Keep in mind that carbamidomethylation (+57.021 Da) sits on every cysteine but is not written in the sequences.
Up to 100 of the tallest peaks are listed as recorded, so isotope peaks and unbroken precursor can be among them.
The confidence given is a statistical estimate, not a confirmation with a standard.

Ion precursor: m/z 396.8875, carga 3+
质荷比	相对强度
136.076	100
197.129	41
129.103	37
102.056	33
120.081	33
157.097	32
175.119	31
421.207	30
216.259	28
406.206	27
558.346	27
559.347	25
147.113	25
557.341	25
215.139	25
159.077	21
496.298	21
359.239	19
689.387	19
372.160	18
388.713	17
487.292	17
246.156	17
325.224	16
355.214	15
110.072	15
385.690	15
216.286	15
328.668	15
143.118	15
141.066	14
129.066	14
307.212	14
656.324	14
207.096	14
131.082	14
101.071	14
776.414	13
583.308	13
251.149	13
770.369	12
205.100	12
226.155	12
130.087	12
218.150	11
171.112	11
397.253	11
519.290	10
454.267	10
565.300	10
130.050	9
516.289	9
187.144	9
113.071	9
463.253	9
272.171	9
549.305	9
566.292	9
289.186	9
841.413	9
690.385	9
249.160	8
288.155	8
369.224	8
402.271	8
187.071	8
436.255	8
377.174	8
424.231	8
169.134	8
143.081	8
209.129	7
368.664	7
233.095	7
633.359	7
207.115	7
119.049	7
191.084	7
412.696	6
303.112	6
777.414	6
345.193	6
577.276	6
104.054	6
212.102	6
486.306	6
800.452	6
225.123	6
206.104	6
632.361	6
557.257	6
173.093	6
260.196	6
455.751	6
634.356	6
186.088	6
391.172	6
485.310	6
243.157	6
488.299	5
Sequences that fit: {"ELVASGEN[Deamidated]KIK": 0.85}
Modified residues: deamidation on N8 | Theoretical neutral mass: 1187.6398 Da | Cleavages seen: 6 of 10 | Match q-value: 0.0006 | Organism: Homo sapiens | Order taken from the database: E1-V3, E7-K9
Interpreted peaks:
a(1): 102.056
y(1)-H2O: 129.103
y(1)-NH3: 130.087
y(1): 147.113
a(2): 215.139
b(2)-H2O: 225.123
y(2): 260.196
y(6)²⁺: 345.193
y(7)²⁺: 388.713
y(8)²⁺: 424.231
y(4)-H2O: 485.310
y(5): 632.361
y(6): 689.387
y(6) 13C: 690.385
y(7): 776.414
y(7) 13C: 777.414

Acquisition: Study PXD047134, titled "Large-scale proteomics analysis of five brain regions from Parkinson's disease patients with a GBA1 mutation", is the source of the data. Species: Homo sapiens. Experimental condition: material: brain tissue; clinical group: idiopathic Parkinson's disease. Digested with trypsin. Acquisition: HCD on Q Exactive HF.